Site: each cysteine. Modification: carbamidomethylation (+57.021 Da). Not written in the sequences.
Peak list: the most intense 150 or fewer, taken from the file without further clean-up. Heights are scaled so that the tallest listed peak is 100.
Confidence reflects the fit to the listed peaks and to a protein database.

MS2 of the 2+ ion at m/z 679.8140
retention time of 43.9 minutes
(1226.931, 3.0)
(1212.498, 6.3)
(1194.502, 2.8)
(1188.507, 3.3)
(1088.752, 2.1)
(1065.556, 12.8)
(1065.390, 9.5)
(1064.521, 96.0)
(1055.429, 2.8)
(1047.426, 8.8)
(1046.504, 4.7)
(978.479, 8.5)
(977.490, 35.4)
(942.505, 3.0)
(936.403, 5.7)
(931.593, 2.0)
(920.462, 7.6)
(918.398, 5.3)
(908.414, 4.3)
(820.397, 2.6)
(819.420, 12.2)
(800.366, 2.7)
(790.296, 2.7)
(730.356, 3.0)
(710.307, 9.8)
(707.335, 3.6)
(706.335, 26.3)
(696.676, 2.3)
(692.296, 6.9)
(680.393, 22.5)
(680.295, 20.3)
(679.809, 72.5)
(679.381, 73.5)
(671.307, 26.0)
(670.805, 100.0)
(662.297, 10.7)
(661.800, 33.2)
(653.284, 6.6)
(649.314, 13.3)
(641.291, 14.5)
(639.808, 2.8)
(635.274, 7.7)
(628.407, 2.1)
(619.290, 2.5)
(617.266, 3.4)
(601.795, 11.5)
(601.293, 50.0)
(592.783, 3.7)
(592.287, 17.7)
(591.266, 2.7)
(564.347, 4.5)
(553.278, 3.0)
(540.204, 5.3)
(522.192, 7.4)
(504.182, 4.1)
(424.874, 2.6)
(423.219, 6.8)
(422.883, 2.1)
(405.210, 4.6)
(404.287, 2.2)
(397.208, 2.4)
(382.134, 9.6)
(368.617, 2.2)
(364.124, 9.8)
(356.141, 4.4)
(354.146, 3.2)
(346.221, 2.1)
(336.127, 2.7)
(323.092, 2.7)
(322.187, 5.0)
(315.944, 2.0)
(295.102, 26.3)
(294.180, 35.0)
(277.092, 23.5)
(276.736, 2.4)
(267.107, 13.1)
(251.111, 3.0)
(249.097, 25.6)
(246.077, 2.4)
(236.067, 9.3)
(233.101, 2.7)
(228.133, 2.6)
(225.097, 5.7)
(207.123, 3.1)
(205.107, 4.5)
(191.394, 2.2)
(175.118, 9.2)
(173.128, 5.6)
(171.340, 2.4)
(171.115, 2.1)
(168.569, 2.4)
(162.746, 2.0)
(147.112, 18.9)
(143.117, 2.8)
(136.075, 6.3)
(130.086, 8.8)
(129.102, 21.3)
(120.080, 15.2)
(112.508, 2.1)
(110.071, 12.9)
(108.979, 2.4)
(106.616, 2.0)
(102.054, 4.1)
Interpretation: [Acetyl]-DHSGTLGPEEFK
Posterior probability: 0.99
Mods: acetylation on the N-terminus | Molecular formula: C59H87N15O22 | Theoretical neutral mass: 1357.6150 Da | Explained intensity: 66% | Backbone bonds with an ion: 10 of 11 | Taxon: Homo sapiens | Residues whose order the peaks leave open: P8-E9
Explained peaks: {"102.05": "E immonium", "110.07": "H immonium", "120.08": "F immonium", "129.10": "y_1-H2O", "130.09": "y_1-NH3", "147.11": "y_1", "225.10": "internal HS", "267.11": "a_2", "277.09": "b_2-H2O", "294.18": "y_2", "295.10": "b_2", "356.14": "internal PEE", "364.12": "b_3-H2O", "382.13": "b_3", "397.21": "internal LGPE", "405.21": "y_3-H2O", "423.22": "y_3", "522.19": "b_5-H2O", "540.20": "b_5", "592.29": "y_11-H2O++", "592.78": "y_11-H2O++ isotope", "601.29": "y_11++", "601.80": "y_11++ isotope", "635.27": "b_6-H2O", "649.31": "y_5", "653.28": "b_6", "670.81": "prec-H2O++", "671.31": "prec-H2O++ isotope", "679.81": "prec++", "692.30": "b_7-H2O", "706.34": "y_6", "707.34": "y_6 isotope", "710.31": "b_7", "819.42": "y_7", "918.40": "b_9-H2O", "920.46": "y_8", "936.40": "b_9", "977.49": "y_9", "1046.50": "y_10-H2O", "1047.43": "b_10-H2O", "1064.52": "y_10", "1194.50": "b_11-H2O"}

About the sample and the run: Sample source (organism): Homo sapiens. Digestion was done with trypsin. Fragmentation was done with HCD.